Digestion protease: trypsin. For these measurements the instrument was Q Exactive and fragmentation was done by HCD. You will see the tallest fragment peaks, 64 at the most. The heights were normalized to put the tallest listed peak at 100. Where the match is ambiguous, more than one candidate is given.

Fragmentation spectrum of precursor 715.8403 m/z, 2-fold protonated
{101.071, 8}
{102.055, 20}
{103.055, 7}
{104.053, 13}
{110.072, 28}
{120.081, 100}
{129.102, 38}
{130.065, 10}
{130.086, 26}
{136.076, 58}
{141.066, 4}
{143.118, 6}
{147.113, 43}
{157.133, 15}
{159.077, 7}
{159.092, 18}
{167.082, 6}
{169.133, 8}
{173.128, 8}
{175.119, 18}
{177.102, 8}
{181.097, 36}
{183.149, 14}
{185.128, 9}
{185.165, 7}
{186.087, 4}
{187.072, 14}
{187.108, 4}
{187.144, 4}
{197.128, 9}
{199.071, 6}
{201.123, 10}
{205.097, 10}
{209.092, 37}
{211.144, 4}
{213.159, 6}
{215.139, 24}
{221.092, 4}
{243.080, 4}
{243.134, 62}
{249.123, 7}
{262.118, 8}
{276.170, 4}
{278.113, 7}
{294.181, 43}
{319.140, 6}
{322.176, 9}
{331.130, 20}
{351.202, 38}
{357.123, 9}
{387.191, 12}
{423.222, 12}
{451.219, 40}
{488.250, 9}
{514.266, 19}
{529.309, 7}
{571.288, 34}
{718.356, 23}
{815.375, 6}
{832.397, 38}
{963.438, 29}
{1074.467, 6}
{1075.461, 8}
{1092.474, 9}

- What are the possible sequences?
  QPIEMNFGYGFK
Assignment confidence: probable, 90%
Lower-ranked matches: none

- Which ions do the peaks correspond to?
  a1 101.071; E immonium 102.055; M immonium 104.053; F immonium 120.081; y1-H2O 129.102; y1-NH3 130.086; Y immonium 136.076; y1 147.113; int FG-CO 177.102; int PI-CO 183.149; int FG 205.097; b2-NH3 209.092; int PI 211.144; int IE-CO 215.139; int GY 221.092; int IE 243.134; int NF 262.118; y2-H2O 276.170; int GYG 278.113; y2 294.181; int NFG 319.140; b3-NH3 322.176; y3 351.202; b4-NH3 451.219; y4 514.266; y5 571.288; y6 718.356; y7-NH3 815.375; y7 832.397; y8 963.438; y9-H2O 1074.467; y9-NH3 1075.461; y9 1092.474

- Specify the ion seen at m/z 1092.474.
  m/z 1092.474 is labelled y9, which refers to the last 9 residues (EMNFGYGFK), charge 1+.

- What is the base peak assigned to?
  The annotation at m/z 120.081 is F immonium, which stands for the immonium ion of phenylalanine.